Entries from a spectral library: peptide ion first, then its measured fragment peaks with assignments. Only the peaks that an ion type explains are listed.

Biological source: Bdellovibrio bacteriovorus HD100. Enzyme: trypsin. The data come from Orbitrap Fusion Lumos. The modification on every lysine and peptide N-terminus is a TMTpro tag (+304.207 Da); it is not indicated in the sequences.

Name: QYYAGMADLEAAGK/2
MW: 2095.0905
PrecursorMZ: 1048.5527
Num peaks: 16
305.2150 25 whole tag
405.2767 13 a1
433.2721 51 b1
451.3200 100 y1
508.3409 53 y2
579.3785 25 y3
596.3364 31 b2
650.4166 37 y4
731.4038 14 a3
759.4000 30 b3
779.4600 14 y5
830.4366 24 b4
887.4584 14 b5
892.5409 21 y6
1204.5618 22 b8
1266.6721 13 y10
Posterior probability: 99%

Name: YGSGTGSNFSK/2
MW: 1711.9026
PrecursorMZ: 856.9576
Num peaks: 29
305.2139 76 whole tag
440.2823 52 a1
451.3197 95 y1
468.2769 100 b1
525.2979 33 b2
538.3504 66 y2
584.3337 12 a3
612.3291 27 b3
669.3530 28 b4
685.4180 50 y3
742.4023 16 a5
770.3979 48 b5
799.4612 27 y4
827.4291 17 b6
847.9520 46 precursor-18^2+
886.4900 31 y5
914.4472 29 b7
943.5133 52 y6
1028.4932 65 b8
1044.5582 20 y7
1101.5851 44 y8
1147.5640 19 a9
1175.5566 41 b9
1188.6202 28 y9
1227.6171 8 y10-18
1234.6027 8 a10
1244.5901 8 b10-18
1245.6378 95 y10
1262.5885 41 b10
Posterior probability: 99%

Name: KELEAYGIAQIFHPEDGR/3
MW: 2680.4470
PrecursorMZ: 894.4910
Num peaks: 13
232.1404 67 y2
305.2145 50 whole tag
554.8463 39 b4^2+
573.2632 100 y5
590.3632 36 b5^2+
671.8976 64 b6^2+
700.4052 80 b7^2+
756.9457 36 b8^2+
757.4535 44 b8^2+ isotope
792.4645 30 b9^2+
792.9664 43 b9^2+ isotope
857.3887 58 y7
888.8163 33 precursor-17^3+
Posterior probability: 99%

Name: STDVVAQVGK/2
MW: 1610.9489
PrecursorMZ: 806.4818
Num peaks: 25
305.2140 20 whole tag
364.2502 3 a1
392.2460 24 b1
451.3197 21 y1
493.2937 9 b2
508.3407 80 y2
607.4090 39 y3
608.3204 100 b3
679.3945 10 a4
707.3886 67 b4
718.4427 8 y4-17
735.4666 23 y4
877.4935 40 b6
905.5721 20 y6
906.5732 22 y6 isotope
977.5544 6 a7
1004.6443 13 y7
1005.5499 33 b7
1005.6512 15 y7 isotope
1006.5533 42 b7 isotope
1104.6190 22 b8
1119.6698 3 y8
1161.6436 5 b9
1162.6429 8 b9 isotope
1220.7108 4 y9
Posterior probability: 99%

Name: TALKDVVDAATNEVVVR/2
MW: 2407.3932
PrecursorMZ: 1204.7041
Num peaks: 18
175.1187 16 y1
406.2603 13 b1
477.2956 14 b2
590.3784 22 b3
958.5279 100 y9
966.5582 18 y15^2+
969.0419 26 b13^2+
1002.0729 15 y16^2+
1018.5729 19 b14^2+
1022.6909 15 b4
1068.1024 20 b15^2+
1073.5544 17 y10
1137.7069 34 b5
1195.6897 31 precursor-18^2+
1271.6942 55 y12
1386.7190 15 y13
1450.8688 41 b8
1819.0116 27 y14
Posterior probability: 99%